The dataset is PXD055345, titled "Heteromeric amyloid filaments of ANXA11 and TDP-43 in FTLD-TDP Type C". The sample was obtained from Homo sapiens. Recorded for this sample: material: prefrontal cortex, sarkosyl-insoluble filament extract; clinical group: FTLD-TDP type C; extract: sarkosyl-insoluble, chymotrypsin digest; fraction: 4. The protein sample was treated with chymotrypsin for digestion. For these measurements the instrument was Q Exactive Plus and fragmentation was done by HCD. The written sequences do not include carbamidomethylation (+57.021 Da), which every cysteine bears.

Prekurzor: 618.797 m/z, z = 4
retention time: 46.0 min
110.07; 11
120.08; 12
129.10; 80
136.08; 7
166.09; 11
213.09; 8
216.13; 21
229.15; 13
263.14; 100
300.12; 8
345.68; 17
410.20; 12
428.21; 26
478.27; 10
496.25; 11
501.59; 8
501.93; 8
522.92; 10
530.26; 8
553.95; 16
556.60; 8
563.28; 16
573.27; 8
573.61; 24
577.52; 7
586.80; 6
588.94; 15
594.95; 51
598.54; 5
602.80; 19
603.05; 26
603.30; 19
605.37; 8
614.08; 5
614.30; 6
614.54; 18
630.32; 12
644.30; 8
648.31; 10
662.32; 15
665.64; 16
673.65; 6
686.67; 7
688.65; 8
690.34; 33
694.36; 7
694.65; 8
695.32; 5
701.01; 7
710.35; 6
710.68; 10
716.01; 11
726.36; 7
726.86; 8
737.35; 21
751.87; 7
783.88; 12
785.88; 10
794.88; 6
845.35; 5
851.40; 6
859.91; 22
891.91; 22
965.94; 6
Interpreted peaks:
y1: 166.09
y2: 263.14
y4: 478.27
y6: 690.34
y6(2+): 345.68
b10(2+): 662.32
b11(2+): 726.36
b12(2+): 783.88
b12(3+): 522.92
b13(3+): 556.60
b14(2+): 891.91
b14(3+): 594.95
b16(3+): 665.64
b17(3+): 694.65
b18(3+): 737.35
precursor-CH4SO(4+): 602.80
precursor-H2O(4+): 614.30
precursor-NH3(4+): 614.54
int(DP): 213.09
int(SK): 216.13
int(PDS): 300.12
int(PDSK): 428.21
imm. F: 120.08
precursor-CH4SO(4+) isotope: 603.05
precursor-CH4SO(4+) 2nd isotope: 603.30
b11(2+) isotope: 726.86
Ranked matches:
1. RRCKLEEM[+15.9949]GFKDTDPDSKPF (confidence 90%)
Cleavages seen: 9 of 19
Neutral mass: 2471.159 Da
Order taken from the database: R1-F10, P15-D16